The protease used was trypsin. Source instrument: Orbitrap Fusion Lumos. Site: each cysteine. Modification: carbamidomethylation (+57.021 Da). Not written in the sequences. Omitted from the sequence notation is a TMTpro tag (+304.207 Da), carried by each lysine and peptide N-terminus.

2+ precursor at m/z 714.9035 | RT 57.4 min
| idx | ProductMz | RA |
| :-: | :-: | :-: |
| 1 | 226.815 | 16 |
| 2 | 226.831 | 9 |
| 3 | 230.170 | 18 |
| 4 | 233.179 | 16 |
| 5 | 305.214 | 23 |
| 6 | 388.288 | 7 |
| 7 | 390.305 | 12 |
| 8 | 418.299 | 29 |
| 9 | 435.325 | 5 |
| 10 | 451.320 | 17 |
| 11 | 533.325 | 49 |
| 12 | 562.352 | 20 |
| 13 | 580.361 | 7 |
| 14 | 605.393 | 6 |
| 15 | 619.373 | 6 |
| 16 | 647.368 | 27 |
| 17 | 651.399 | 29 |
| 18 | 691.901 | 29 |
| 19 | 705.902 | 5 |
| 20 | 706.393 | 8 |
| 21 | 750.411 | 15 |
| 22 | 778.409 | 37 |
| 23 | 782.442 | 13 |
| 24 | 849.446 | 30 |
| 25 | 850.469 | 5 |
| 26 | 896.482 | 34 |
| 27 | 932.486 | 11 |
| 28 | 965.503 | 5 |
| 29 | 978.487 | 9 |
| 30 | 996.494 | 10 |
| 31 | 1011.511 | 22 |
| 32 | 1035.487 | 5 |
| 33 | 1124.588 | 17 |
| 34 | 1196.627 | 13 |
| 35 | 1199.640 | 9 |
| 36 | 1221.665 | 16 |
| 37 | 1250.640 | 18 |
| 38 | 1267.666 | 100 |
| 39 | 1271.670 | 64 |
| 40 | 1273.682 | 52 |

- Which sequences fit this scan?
    LDNMAT(fo)K | 90%

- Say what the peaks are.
  305.21 = cleaved tag, 390.31 = a1, 418.30 = b1, 451.32 = y1, 533.33 = b2, 562.35 = y2-H2O, 580.36 = y2, 619.37 = a3, 647.37 = b3, 651.40 = y3, 705.90 = precursor-H2O^2, 706.39 = precursor-NH3^2, 750.41 = a4, 778.41 = b4, 782.44 = y4, 849.45 = b5, 896.48 = y5, 978.49 = b6, 1011.51 = y6

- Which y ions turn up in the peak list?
  y1, y2, y3, y4, y5 and y6.

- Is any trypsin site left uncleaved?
  No missed cleavages.

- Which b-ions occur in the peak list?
  b1, b2, b3, b4, b5 and b6.

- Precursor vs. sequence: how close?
  That is an error of -1.0 ppm, since the calculated m/z is 714.9042.